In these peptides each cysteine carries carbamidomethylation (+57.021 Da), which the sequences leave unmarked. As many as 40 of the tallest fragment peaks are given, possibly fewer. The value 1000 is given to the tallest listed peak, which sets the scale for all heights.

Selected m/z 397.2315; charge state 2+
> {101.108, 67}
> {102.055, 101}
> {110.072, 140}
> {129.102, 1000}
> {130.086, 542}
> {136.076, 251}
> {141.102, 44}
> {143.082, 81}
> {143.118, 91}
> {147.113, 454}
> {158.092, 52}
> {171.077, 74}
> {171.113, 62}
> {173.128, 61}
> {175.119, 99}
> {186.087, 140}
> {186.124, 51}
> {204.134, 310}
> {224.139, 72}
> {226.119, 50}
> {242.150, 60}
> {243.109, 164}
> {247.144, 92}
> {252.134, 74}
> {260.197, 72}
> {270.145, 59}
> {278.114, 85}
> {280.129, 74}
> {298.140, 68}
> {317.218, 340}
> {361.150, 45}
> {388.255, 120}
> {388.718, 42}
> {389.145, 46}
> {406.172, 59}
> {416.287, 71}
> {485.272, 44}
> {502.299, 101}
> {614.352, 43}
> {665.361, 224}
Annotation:
- y1-H2O, 129.102
- y1-NH3, 130.086
- y1, 147.113
- y3, 317.218
- Imm-Y, 136.076
- y6, 665.361
- int. NAG, 243.109
- int. NA, 186.087
- y4, 388.255
- y5, 502.299
- int. GL-CO, 143.118
- int. YN, 278.114
- y2, 260.197
- a1, 101.108
- int. GL, 171.113
- int. AGL, 242.150
- int. YNAG, 406.172
- int. NA-CO, 158.092
- y5-NH3, 485.272
- prec-NH3++, 388.718
Rank 1: KYNAGLK, probability 0.99
Molecular formula: C36H60N10O10 | Precursor error: -1.2 ppm | Intensity explained: 71% | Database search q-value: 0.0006

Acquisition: The material is from Rattus norvegicus. Sample conditions: method: nanoLC-MS/MS, data-dependent acquisition, label-free. Protein cleavage by trypsin.